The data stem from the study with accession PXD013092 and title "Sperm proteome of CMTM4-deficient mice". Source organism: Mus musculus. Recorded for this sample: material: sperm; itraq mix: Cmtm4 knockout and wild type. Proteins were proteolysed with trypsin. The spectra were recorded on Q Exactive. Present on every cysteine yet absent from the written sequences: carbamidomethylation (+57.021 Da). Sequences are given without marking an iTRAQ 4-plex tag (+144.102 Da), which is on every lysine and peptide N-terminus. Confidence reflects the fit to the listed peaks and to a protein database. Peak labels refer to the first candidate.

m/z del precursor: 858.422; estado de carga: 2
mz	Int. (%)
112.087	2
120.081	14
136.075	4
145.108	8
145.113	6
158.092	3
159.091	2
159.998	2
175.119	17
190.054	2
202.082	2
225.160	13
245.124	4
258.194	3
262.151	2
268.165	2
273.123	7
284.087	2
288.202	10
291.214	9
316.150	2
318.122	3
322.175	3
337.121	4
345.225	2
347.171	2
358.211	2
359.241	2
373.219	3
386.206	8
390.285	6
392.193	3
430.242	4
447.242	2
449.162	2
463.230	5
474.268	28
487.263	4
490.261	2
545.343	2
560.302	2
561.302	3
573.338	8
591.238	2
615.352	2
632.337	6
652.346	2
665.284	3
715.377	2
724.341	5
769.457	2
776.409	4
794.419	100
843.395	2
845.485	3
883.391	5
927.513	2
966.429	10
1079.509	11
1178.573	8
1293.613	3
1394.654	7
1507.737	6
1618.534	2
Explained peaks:
112.087	Imm-R-NH3
120.081	Imm-F
145.108	whole tag
158.092	y1-NH3
175.119	y1
258.194	b1
316.150	internal TDV
318.122	y2-NH3
347.171	internal AFQ
359.241	b2
449.162	y3-NH3
474.268	b3
545.343	a4
573.338	b4
665.284	y5
769.457	b6-CH4SO
883.391	y7
966.429	y8-CH4SO
1079.509	y9-CH4SO
1178.573	y10-CH4SO
1293.613	y11-CH4SO
1394.654	y12-CH4SO
Candidate sequences:
1. ITDVIM(+15.99)AFQAMCR: 99%
PTMs: oxidation on M6
Organism: Mus musculus
Measured neutral mass: 1714.829 Da
Order not shown by the fragments: I5-M6, A7-F8, Q9-C12